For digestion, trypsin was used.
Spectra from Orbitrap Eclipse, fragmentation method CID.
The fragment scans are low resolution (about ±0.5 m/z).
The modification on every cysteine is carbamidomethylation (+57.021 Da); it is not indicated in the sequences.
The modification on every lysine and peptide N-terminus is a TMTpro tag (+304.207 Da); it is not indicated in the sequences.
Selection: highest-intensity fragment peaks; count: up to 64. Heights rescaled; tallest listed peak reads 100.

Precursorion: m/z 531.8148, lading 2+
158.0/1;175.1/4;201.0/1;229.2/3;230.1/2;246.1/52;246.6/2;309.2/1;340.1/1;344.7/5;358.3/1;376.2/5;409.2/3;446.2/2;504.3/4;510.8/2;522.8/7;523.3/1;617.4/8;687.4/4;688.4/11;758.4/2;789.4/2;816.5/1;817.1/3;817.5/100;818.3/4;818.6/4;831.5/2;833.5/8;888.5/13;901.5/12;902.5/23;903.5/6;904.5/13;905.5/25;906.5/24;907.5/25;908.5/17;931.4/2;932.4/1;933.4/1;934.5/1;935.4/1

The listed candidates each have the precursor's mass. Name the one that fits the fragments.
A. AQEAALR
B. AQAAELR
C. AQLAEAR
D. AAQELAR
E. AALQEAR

Option C. For the b and y ions, the match counts are 6 for A, 6 for B, 11 for C, 8 for D and 9 for E.

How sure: 0.99
Fragment assignments:
ion	m/z
y1	175.1
y2	246.1
y6	687.4
b1	376.2
b2	504.3
b3	617.4
b4	688.4
b5	817.5
b6	888.5
y2-17	229.2
a5	789.4
parent-18^2	522.8